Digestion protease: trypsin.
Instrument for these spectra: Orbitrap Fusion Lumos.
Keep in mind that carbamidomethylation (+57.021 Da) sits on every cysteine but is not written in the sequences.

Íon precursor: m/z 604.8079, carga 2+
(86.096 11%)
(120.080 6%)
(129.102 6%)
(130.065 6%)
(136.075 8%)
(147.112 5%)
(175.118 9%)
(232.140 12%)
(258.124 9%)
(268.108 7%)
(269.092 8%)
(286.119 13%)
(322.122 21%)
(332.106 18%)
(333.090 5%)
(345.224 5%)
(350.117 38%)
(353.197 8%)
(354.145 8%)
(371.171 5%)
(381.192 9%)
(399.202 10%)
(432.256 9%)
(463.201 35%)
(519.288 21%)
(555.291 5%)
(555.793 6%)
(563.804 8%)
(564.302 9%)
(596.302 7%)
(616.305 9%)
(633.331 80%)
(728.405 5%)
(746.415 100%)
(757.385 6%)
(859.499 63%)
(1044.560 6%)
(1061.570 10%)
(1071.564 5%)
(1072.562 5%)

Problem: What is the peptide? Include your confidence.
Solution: M[+15.9949]W[+15.9949]LINSSIGR, fairly high, 90%

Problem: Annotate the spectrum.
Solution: 86.096 is imm. L/I, 175.118 is y1, 232.140 is y2, 286.119 is b2-CH4SO, 322.122 is a2, 332.106 is b2-H2O, 345.224 is y3, 350.117 is b2, 399.202 is b3-CH4SO, 432.256 is y4, 463.201 is b3, 519.288 is y5, 616.305 is y6-NH3, 633.331 is y6, 728.405 is y7-H2O, 746.415 is y7, 859.499 is y8, 1061.570 is y9

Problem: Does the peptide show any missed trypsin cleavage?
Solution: No missed sites.

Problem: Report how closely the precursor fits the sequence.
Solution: The calculated m/z equals 604.8082; accordingly, the error equals -0.6 ppm.

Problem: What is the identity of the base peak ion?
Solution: Ion y7 is the peak at m/z 746.415: the last 7 residues (INSSIGR), charge 1+.

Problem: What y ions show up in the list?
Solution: y1, y2, y3, y4, y5, y6, y7, y8 and y9.